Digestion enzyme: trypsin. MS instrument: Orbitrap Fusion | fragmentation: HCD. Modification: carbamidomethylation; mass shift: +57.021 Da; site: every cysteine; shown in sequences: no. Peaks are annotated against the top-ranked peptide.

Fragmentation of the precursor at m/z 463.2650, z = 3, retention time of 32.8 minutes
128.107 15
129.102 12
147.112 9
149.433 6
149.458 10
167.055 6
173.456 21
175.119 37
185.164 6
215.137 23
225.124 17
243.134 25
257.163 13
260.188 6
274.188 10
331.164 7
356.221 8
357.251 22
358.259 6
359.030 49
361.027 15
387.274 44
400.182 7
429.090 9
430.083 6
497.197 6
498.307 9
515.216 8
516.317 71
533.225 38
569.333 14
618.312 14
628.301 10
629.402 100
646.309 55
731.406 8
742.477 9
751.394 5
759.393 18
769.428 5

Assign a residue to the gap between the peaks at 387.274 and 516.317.
The two peaks differ by 129.043; this matches glutamate (E), residue mass 129.043.

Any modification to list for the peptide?
None to report.

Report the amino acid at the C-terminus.
Arginine, i.e. R.

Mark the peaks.
175.119 y1; 274.188 y2; 387.274 y3; 516.317 y4; 629.402 y5; 742.477 y6; 331.164 b3; 533.225 b5; 646.309 b6; 759.393 b7; 257.163 y2-NH3; 498.307 y4-H2O; 400.182 b4-H2O; 515.216 b5-H2O; 628.301 b6-H2O; 618.312 a6; 225.124 internal LE-H2O; 243.134 internal LE; 356.221 internal ILE

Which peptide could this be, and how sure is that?
KSDSDLILELVR
Conf.: 99%

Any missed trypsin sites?
1 skipped, after K1.

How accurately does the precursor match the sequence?
The expected m/z is 463.2646, making the error +1.0 ppm.

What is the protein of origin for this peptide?
Coenzyme A biosynthesis bifunctional protein CoaBC (coaBC, D5RBN0), residues 297 to 308.